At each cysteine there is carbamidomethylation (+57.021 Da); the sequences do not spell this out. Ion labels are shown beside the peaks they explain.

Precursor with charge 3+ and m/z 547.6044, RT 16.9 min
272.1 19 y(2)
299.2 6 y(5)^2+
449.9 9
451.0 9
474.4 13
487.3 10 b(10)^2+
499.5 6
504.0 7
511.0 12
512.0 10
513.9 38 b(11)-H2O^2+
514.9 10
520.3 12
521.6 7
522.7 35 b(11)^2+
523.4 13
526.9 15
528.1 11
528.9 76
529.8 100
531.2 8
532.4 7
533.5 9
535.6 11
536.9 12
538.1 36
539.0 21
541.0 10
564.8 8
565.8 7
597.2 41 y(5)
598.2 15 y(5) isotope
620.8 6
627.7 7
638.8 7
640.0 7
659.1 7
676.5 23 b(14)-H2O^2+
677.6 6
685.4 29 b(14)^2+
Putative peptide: ARTEQGEGGSAPLDPR
ID confidence: 90%
Close rivals: none
Modified residues: none
Elemental formula: C66H109N23O26
Calculated monoisotopic mass: 1639.7914 Da
Mass error: -0.0 ppm
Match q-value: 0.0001
Protein: spermidine synthase (CHLRE_12g558450v5, A8JGX0)

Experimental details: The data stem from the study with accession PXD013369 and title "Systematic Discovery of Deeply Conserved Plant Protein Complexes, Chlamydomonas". The analysed material came from Chlamydomonas reinhardtii. Sample details: run type: fraction series; material: whole cells; fraction: 50. Proteins were proteolysed with trypsin. Fragmentation technique: CID. MS2 resolution: low (0.5 m/z tolerance).